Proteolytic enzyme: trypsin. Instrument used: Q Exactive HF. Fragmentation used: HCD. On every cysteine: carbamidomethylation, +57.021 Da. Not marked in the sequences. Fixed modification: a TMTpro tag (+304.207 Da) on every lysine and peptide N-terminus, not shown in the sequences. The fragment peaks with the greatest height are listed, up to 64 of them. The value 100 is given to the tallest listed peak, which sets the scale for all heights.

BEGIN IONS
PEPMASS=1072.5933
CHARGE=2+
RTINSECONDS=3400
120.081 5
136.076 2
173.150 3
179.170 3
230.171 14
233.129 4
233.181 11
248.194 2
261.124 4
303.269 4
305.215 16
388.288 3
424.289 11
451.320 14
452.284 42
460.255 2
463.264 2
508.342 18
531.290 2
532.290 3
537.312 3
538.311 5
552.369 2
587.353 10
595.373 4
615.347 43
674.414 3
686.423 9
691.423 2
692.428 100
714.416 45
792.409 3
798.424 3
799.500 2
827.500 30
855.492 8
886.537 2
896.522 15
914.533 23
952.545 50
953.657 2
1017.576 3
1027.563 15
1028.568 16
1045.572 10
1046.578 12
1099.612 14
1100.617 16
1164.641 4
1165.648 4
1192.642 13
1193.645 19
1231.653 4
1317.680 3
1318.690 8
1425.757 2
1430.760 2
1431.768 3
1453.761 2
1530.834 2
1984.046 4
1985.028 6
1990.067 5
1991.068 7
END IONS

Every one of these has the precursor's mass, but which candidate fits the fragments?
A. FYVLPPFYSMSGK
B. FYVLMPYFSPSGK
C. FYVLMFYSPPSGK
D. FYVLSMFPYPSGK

Candidate D. Ion matches (b and y): 9 for A, 10 for B, 10 for C and 16 for D.

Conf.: firm
Assignments:
* 451.320 = y1+
* 508.342 = y2+
* 595.373 = y3+
* 692.428 = y4+
* 855.492 = y5+
* 952.545 = y6+
* 1099.612 = y7+
* 1317.680 = y9+
* 1430.760 = y10+
* 452.284 = b1+
* 615.347 = b2+
* 714.416 = b3+
* 827.500 = b4+
* 914.533 = b5+
* 1045.572 = b6+
* 1192.642 = b7+
* 674.414 = y4-H2O+
* 896.522 = b5-H2O+
* 1027.563 = b6-H2O+
* 424.289 = a1+
* 587.353 = a2+
* 686.423 = a3+
* 799.500 = a4+
* 886.537 = a5+
* 1017.576 = a6+
* 1164.641 = a7+
* 233.129 = internal PY-CO
* 261.124 = internal PY
* 120.081 = immonium F
* 136.076 = immonium Y
* 305.215 = cleaved tag
* 1028.568 = b6-H2O+ iso1
* 1046.578 = b6+ iso1
* 1100.617 = y7+ iso1
* 1165.648 = a7+ iso1
* 1193.645 = b7+ iso1
* 1431.768 = y10+ iso1